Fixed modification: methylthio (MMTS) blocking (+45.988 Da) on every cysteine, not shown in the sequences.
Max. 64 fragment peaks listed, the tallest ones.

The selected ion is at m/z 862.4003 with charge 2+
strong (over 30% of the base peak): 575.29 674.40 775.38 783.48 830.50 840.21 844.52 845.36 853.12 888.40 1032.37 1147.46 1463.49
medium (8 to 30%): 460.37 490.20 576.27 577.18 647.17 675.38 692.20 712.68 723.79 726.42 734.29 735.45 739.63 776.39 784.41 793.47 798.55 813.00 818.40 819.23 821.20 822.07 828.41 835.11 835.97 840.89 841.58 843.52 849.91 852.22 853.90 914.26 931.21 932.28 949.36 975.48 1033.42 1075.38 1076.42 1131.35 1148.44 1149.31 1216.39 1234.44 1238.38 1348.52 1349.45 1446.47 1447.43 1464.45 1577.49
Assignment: M[+15.9949]IDNSDGSITVDEALK (0.90)
Mods: oxidation on M1; Bond coverage: 12 of 15; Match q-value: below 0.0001; Source protein: Saposin (BEMITA_LOCUS640, A0A9N9ZWN8); Protein positions: 775-790; Stretches of unproven order: M1-I2, E13-L15
Interpreted peaks: 775.38: y7 | 853.12: parent-H2O^2+ | 575.29: y5 | 888.40: y8 | 1032.37: y10 | 1463.49: y14 | 1147.46: y11 | 674.40: y6 | 1234.44: y12 | 1033.42: y10 isotope | 776.39: y7 isotope | 692.20: b6 | 1348.52: y13 | 932.28: b9-NH3 | 1446.47: b14-H2O or y14-NH3 | 1148.44: y11 isotope | 931.21: b9-H2O | 1131.35: b11-H2O | 949.36: b9 | 675.38: y6 isotope | 460.37: y4 | 577.18: b5 | 1349.45: y13 isotope | 490.20: b4 | 975.48: y9 | 1577.49: b15 | 576.27: y5 isotope

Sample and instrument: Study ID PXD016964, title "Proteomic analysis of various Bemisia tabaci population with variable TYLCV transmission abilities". The sample comes from Bemisia tabaci. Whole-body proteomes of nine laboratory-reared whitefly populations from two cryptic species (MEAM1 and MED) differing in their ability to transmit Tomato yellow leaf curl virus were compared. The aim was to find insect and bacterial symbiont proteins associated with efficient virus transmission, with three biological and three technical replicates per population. Recorded for this sample: material: whole adult insects; medium: cotton seedlings. Digestion was done with trypsin. The peptides were measured on LTQ Orbitrap Velos. Fragment masses are of low resolution, good to about 0.5 m/z.